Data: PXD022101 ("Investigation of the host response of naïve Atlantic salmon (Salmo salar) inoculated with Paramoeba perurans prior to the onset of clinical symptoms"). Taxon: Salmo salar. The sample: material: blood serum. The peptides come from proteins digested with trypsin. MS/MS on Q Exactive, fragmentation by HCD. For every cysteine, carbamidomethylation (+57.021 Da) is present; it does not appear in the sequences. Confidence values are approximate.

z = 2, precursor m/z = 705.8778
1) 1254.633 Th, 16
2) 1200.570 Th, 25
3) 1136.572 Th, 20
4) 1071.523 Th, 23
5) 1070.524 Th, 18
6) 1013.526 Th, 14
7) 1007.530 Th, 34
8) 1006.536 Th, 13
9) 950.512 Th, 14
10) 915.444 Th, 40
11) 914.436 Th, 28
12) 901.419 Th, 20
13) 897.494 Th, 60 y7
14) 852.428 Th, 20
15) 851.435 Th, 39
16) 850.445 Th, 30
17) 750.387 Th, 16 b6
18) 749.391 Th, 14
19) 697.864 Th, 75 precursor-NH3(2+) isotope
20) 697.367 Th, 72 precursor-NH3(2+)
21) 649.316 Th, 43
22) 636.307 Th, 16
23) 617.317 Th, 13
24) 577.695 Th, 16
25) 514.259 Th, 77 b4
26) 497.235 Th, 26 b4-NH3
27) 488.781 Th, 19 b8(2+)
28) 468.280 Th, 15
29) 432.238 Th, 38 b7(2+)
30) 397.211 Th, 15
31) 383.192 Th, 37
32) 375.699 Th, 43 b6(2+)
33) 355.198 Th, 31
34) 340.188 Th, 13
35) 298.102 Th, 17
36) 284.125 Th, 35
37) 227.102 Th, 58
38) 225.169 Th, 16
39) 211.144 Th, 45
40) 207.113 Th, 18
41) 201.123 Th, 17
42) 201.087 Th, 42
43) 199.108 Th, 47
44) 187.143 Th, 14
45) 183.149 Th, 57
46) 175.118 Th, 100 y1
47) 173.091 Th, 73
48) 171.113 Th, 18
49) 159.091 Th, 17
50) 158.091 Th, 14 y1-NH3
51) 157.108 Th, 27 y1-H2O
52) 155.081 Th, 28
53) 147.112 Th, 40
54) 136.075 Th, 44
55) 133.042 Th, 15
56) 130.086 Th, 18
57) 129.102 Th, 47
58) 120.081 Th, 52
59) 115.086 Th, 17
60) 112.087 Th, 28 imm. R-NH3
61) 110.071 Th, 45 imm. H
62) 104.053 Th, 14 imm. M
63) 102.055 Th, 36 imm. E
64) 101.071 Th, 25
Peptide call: RIEDVHLLMER
Reliability: secure, 99%
Mods: none
Calculated mass: 1409.7449 Da
Matched intensity: 34%
Neutral mass: 1409.741 Da
Order not shown by the fragments: R1-D4, V5-H6, M9-E10